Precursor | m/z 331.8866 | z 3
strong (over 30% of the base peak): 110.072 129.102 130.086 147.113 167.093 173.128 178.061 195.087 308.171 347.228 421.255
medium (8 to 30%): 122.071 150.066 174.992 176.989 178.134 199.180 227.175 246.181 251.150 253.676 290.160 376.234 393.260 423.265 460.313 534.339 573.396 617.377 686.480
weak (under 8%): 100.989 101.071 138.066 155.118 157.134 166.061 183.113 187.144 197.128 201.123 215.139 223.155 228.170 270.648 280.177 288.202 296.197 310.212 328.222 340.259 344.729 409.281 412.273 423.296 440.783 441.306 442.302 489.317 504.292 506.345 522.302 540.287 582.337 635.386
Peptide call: LGHLLLTVK
Assignment confidence: very high
PTMs: none
Molecular formula: C47H84N12O11
Cleavages seen: 8 of 8
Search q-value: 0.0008
Precursor neutral mass: 992.638 Da
Order not shown by the fragments: none
Fragment ions: 110.07: imm. H | 129.10: y1-H2O | 130.09: y1-NH3 | 147.11: y1 | 167.09: internal GH-CO | 173.13: internal TV-CO | 183.11: internal TV-H2O | 187.14: internal LT-CO | 195.09: internal GH | 197.13: internal LT-H2O | 199.18: internal LL-CO | 201.12: internal TV | 215.14: internal LT | 223.16: internal HL-CO | 227.18: internal LL | 228.17: y2-H2O | 246.18: y2 | 251.15: internal HL | 280.18: a3 | 290.16: b3-H2O | 308.17: b3 | 310.21: internal LLT-H2O | 328.22: internal LLT | 340.26: internal LLL | 347.23: y3 | 393.26: a4 | 412.27: y7^2 | 421.26: b4 | 440.78: y8^2 | 441.31: internal LLLT | 442.30: y4-H2O | 460.31: y4 | 506.35: a5 | 534.34: b5 | 573.40: y5 | 686.48: y6

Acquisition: The origin of the sample is Synechococcus elongatus PCC 7942 = FACHB-805. The sample: strain: PCC 7942; material: isolated thylakoid membranes; genotype: wild type; medium: BG11; treatment: growth light (40 µmol photons m-2 s-1); time: 14 days. Digest: trypsin. The instrument used was Q Exactive.